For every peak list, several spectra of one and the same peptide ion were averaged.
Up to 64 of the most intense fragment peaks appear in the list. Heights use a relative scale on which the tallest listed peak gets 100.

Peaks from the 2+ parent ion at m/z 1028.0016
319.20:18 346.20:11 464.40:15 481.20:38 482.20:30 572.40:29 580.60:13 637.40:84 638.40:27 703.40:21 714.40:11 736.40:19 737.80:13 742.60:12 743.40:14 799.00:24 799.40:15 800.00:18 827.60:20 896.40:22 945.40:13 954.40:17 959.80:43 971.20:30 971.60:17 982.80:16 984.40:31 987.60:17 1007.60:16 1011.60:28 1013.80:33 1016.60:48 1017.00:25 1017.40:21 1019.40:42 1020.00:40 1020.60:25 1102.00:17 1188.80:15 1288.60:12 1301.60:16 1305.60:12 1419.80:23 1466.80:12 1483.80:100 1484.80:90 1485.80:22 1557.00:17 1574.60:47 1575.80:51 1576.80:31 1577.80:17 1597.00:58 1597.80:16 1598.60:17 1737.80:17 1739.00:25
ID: DMVILPEM[Oxidation]VGSMVGVYNGK (99%)
Elemental formula: C89H147N21O28S3
Bond coverage: 10 of 18
Residues the ladder does not order: D1-V3, P6-M8, S11-M12, G14-V15, N17-K19
Fragment annotation:
346.20 → b3
481.20 → y4
572.40 → b5
637.40 → y6
638.40 → y6 isotope
736.40 → y7
742.60 → y14²⁺
799.00 → y15²⁺
945.40 → b8
954.40 → y9
1011.60 → y10
1019.40 → precursor-H2O²⁺
1301.60 → b12-H2O
1466.80 → y14-NH3
1483.80 → y14
1484.80 → y14 isotope
1597.00 → y15
1597.80 → y15 isotope
1737.80 → b16

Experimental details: The material is from Danio rerio. MS2 fragmentation method: CID. Fragment masses are of low resolution, good to about 0.5 m/z.